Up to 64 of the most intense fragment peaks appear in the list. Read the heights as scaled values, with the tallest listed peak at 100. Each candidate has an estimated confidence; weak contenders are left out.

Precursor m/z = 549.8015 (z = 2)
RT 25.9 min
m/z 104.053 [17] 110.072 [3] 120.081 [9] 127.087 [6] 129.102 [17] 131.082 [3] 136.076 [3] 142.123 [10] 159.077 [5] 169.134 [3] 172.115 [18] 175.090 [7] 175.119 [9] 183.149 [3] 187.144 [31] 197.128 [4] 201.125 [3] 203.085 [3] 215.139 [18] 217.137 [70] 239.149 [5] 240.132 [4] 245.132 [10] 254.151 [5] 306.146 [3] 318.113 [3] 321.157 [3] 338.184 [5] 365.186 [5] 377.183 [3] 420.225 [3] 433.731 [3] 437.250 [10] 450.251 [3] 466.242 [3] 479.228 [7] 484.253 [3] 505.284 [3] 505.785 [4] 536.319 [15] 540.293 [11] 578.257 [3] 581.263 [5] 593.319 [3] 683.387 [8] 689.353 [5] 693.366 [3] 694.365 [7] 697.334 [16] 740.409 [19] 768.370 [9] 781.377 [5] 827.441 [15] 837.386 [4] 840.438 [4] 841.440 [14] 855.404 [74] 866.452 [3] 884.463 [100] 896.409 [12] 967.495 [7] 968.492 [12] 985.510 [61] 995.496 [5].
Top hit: ITGSGFVVYR (prob. 0.99)
Mods: none
Monoisotopic mass: 1097.5869 Da
Protein match: Serine--tRNA ligase (serS, B2UPP6)
Location: 158-167
Organism: Akkermansia muciniphila
Order not fixed by the main ion series: none
Identified fragments:
  175.119 y1
  338.184 y2
  437.250 y3
  536.319 y4
  683.387 y5
  740.409 y6
  827.441 y7
  884.463 y8
  985.510 y9
  215.139 b2
  321.157 y2-NH3
  420.225 y3-NH3
  866.452 y8-H2O
  433.731 y8-H2O 2+
  967.495 y9-H2O
  968.492 y9-NH3
  484.253 y9-H2O 2+
  197.128 b2-H2O
  254.151 b3-H2O
  187.144 a2
  131.082 internal TG-CO
  159.077 internal TG
  120.081 imm(F)
  136.076 imm(Y)
Apparently also in the isolation window: MISAFANSMK (2+), giving b2 245.132, y3 365.186, y4 479.228, y6 697.334, y7 768.370, y8 855.404

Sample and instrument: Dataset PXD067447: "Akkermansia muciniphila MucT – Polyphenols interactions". Sample: Akkermansia muciniphila ATCC BAA-835. Recorded for this sample: strain: MucT (ATCC BAA-835); material: cells; medium: basal medium; treatment: vehicle control; time: 12 h. Proteins were cut into peptides with trypsin. Mass spectrometer: Orbitrap Exploris 480. Fragmentation method: HCD.